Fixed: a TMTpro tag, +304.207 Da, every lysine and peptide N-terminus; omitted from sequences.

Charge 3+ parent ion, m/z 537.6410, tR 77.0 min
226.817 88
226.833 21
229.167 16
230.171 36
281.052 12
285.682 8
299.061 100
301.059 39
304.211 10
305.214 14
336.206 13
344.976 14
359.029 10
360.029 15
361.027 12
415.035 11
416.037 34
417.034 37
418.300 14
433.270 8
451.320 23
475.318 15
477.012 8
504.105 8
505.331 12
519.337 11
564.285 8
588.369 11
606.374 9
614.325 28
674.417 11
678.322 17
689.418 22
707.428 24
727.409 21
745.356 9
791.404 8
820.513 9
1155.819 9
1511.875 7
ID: ISTTLLNLM[Oxidation]ER - 99%
Mods: oxidation on M9 | Elemental formula: C63[13C]7H124N16[15N]2O22S | Backbone bonds with an ion: 7 of 10 | Neutral mass: 1609.901 Da | Order taken from the database: L8-R11
Identified fragments:
* 564.285 = y4
* 678.322 = y5
* 791.404 = y6
* 418.300 = b1
* 505.331 = b2
* 606.374 = b3
* 707.428 = b4
* 820.513 = b5
* 614.325 = y5-64
* 727.409 = y6-64
* 588.369 = b3-18
* 689.418 = b4-18
* 305.214 = tag ion

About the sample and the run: Digestion of the proteins employed trypsin. Instrument of acquisition: Orbitrap Fusion Lumos.